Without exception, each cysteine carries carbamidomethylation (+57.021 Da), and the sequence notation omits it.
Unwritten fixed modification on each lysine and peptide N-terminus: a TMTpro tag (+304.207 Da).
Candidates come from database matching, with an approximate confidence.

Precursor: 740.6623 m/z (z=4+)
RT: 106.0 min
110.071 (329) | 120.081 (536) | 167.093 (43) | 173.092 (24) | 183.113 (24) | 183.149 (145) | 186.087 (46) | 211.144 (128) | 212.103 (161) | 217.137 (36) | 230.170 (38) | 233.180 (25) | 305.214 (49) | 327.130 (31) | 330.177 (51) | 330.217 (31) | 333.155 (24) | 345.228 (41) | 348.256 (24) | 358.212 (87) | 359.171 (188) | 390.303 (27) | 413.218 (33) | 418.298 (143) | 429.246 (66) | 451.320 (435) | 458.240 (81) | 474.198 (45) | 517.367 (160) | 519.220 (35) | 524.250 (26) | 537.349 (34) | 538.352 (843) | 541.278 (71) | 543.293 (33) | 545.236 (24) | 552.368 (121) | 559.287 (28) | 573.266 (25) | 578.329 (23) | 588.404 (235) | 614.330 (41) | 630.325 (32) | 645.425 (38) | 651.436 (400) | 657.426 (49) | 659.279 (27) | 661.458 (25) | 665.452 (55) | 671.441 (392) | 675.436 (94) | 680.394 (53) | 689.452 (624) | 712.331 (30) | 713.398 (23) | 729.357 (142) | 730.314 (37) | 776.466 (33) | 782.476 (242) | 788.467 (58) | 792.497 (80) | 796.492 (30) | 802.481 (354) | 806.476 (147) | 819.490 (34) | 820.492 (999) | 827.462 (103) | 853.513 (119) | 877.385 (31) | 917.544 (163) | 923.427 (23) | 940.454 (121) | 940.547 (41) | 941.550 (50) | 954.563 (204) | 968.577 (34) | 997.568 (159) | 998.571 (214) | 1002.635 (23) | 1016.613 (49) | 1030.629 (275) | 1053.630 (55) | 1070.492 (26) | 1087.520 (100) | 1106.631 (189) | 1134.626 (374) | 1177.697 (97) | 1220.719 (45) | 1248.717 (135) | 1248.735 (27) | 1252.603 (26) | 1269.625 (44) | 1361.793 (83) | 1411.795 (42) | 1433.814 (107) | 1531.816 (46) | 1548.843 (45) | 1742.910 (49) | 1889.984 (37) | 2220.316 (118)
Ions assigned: 451.32 is y1, 538.35 is y2, 651.44 is y3, 782.48 is y4, 853.51 is y5, 954.56 is y6, 1053.63 is y7, 1411.80 is y10, 418.30 is b1, 517.37 is b2, 588.40 is b3, 689.45 is b4, 820.49 is b5, 917.54 is b6, 1030.63 is b7, 1177.70 is b8, 1248.74 is b9, 1433.81 is b11, 1548.84 is b12, 671.44 is b4-H2O, 802.48 is b5-H2O, 1531.82 is b12-NH3, 1742.91 is b14-NH3, 1889.98 is b15-NH3, 390.30 is a1, 661.46 is a4, 792.50 is a5, 1002.64 is a7, 173.09 is int. AT, 183.15 is int. PL-CO, 186.09 is int. AN, 211.14 is int. PL, 212.10 is int. PN, 327.13 is int. DPN, 333.16 is int. FAN, 358.21 is int. PLF, 359.17 is int. PNF, 458.24 is int. PNFV, 474.20 is int. DPNF, 543.29 is int. PLFAN, 559.29 is int. PNFVT, 614.33 is int. PLFANA, 630.33 is int. PNFVTA, 120.08 is imm(F), 305.21 is cleaved tag
Candidate sequences:
* LVATMPLFANADPNFVTAMLSK - 0.99
Mods: only the fixed ones | Theoretical neutral mass: 2958.6208 Da | Precursor error: -0.2 ppm | Intensity explained: 67% | Cleavages seen: 18 of 21 | From protein: Potassium/sodium hyperpolarization-activated cyclic nucleotide-gated channel 1 (Hcn1, Q9JKB0) | Protein positions: 458-479 | Precursor neutral mass: 2958.620 Da | Residues the ladder does not order: N10-A11, P13-F15

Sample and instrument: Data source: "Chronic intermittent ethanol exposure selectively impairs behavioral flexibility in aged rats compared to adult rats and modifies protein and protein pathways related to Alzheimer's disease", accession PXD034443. Sample species: Rattus norvegicus. Experimental condition: material: hippocampus; time: aged (70 weeks old at start); tmt mix: ethanol gavage and water gavage rats; fraction: 2. Cleavage enzyme: trypsin. Instrument for these spectra: Q Exactive HF.